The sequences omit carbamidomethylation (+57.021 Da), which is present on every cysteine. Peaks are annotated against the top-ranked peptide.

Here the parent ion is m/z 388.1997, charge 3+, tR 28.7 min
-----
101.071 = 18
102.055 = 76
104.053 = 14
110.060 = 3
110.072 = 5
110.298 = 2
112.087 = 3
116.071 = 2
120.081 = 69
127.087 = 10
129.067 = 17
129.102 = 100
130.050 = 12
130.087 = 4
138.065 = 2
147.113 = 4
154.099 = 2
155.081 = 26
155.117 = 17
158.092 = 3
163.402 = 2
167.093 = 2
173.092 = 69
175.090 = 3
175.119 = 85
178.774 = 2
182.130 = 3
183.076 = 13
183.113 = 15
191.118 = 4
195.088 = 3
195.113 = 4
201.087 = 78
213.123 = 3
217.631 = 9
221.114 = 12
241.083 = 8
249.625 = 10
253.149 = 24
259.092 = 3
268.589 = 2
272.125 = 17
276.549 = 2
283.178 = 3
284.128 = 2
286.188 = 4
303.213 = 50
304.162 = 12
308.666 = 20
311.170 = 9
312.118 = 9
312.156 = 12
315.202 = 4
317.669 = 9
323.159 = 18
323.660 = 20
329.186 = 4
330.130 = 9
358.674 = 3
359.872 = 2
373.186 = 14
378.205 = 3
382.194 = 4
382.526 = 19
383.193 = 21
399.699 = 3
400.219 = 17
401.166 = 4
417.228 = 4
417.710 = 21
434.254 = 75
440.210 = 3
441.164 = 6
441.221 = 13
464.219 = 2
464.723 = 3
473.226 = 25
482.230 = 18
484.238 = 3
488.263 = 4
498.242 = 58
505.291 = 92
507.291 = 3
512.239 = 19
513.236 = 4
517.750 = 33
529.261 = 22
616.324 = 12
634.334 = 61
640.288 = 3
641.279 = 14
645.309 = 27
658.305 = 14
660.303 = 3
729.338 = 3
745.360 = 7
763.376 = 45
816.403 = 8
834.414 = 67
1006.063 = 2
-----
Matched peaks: 175.119 -> y1 +R, 303.213 -> y2 +K, 434.254 -> y3 +M, 217.631 -> y3(2+), 505.291 -> y4 +A, 253.149 -> y4(2+), 634.334 -> y5 +E, 317.669 -> y5(2+), 763.376 -> y6 +E, 382.194 -> y6(2+), 834.414 -> y7 +A, 417.710 -> y7(2+), 482.230 -> y8(2+) +E, 517.750 -> y9(2+) +A, 329.186 -> b3 +KAE, 400.219 -> b4 +A, 529.261 -> b5 +E, 658.305 -> b6 +E, 729.338 -> b7 +A, 158.092 -> y1-NH3, 286.188 -> y2-NH3, 417.228 -> y3-NH3, 488.263 -> y4-NH3, 616.324 -> y5-H2O, 308.666 -> y5-H2O(2+), 745.360 -> y6-H2O, 373.186 -> y6-H2O(2+), 816.403 -> y7-H2O, 473.226 -> y8-H2O(2+), 182.130 -> b2-H2O, 183.113 -> b2-NH3, 311.170 -> b3-H2O, 312.156 -> b3-NH3, 383.193 -> b4-NH3, 512.239 -> b5-NH3, 640.288 -> b6-H2O, 641.279 -> b6-NH3, 382.526 -> precursor-NH3(3+), 173.092 -> AE-CO internal, 183.076 -> AE-H2O internal, 201.087 -> AE internal, 241.083 -> EE-H2O internal, 259.092 -> EE internal, 272.125 -> AEA internal, 312.118 -> EAE-H2O internal, 330.130 -> EAE internal, 401.166 -> AEAE internal, 102.055 -> imm. E, 104.053 -> imm. M, 112.087 -> imm. R-NH3
Peptide matches:
1) KAEAEEAMKR | firm
Bonds covered: 9 of 9; Protein: Laminin subunit gamma-2 (LAMC2, Q13753); Location: 966-975; Organism: Homo sapiens; Precursor neutral mass: 1161.577 Da

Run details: Origin (species): Homo sapiens. Sample details: material: cell line; strain: PEO1. Proteolysis: trypsin. Method used for fragmentation: HCD.